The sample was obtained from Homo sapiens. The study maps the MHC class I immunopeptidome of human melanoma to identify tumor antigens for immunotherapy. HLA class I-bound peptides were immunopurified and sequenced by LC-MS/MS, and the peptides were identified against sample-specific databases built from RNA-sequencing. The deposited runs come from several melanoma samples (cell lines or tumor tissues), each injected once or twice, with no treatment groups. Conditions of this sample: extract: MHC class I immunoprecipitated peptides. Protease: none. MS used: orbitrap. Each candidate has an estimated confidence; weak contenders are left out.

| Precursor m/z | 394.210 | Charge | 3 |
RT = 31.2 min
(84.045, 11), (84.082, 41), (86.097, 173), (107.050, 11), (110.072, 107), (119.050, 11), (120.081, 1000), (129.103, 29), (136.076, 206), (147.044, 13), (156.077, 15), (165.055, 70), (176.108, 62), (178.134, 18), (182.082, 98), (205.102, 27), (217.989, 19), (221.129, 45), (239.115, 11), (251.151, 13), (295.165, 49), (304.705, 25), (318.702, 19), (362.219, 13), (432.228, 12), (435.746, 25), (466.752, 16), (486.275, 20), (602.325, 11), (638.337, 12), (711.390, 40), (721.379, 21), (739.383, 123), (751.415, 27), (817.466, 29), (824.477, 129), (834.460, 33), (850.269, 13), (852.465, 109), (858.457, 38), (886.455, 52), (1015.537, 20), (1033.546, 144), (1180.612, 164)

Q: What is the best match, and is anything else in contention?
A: FTDRKTHLY - almost certain

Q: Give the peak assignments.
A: [(120.081, "Imm-F"), (136.076, "Imm-Y"), (86.097, "Imm-L/I"), (1180.612, "prec"), (1033.546, "y8"), (110.072, "Imm-H"), (182.082, "y1"), (886.455, "b7"), (295.165, "y2"), (221.129, "a2"), (84.082, "Imm-K-NH3"), (858.457, "a7"), (817.466, "y6"), (1015.537, "y8-H2O"), (466.752, "y7^2"), (251.151, "internal HL"), (432.228, "y3"), (239.115, "internal TH")]